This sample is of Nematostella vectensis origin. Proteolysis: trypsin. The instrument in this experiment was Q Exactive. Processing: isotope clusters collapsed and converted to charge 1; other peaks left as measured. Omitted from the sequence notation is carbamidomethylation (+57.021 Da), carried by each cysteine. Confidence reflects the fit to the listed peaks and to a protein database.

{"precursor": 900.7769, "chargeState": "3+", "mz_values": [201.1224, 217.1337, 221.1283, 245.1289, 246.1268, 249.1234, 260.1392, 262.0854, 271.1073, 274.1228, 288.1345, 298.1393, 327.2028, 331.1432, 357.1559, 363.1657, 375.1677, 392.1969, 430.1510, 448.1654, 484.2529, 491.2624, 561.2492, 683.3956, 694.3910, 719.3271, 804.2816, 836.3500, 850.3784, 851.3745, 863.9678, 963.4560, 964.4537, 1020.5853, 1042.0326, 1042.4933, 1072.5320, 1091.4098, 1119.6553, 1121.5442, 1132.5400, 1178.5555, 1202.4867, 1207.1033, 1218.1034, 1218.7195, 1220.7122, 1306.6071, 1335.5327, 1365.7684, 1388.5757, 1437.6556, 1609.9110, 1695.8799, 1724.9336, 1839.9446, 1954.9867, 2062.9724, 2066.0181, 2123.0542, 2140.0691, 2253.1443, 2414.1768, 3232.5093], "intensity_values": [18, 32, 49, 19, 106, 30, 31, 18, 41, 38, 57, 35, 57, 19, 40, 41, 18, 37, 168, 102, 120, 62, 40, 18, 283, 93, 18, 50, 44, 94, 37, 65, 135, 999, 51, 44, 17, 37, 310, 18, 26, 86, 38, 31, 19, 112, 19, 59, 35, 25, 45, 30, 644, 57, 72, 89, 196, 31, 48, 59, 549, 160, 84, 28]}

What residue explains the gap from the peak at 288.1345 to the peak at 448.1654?
Delta = 160.0309; match: cysteine (C) with carbamidomethylation (residue mass 160.0306).

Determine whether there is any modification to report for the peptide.
No modification to report.

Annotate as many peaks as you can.
484.2529  y4
694.3910  y6 +PL
1020.5853  y9 +PTK
1119.6553  y10 +V
1218.7195  y11 +V
1365.7684  y12 +F
683.3956  y12++
1609.9110  y14 +PF
1724.9336  y15 +D
1839.9446  y16 +D
1954.9867  y17 +D
1042.0326  y18++ +Q
2140.0691  y19 +G
2253.1443  y20 +L
1207.1033  y21++ +C
288.1345  b2 +WT
448.1654  b3 +C
561.2492  b4 +L
1091.4098  b9
1335.5327  b11 +PF
2066.0181  y18-NH3
2123.0542  y19-NH3
430.1510  b3-H2O
260.1392  a2
217.1337  internal PF-CO
245.1289  internal PF
246.1268  internal CL-CO
262.0854  internal TC
274.1228  internal CL
327.2028  internal PTK
331.1432  internal CLG
375.1677  internal TCL
392.1969  internal PFF
491.2624  internal PFFV

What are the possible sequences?
WTCLGQDDDPFFVVPTKPLPPDR (confidence 0.99)

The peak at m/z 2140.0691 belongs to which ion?
Assignment for m/z 2140.0691: y19, i.e. the last 19 residues (GQDDDPFFVVPTKPLPPDR), charge 1+.

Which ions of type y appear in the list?
y4, y6, y9, y10, y11, y12, y14, y15, y16, y17, y18, y19, y20 and y21.

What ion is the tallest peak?
Ion y9 is the peak at m/z 1020.5853: the last 9 residues (PTKPLPPDR), charge 1+.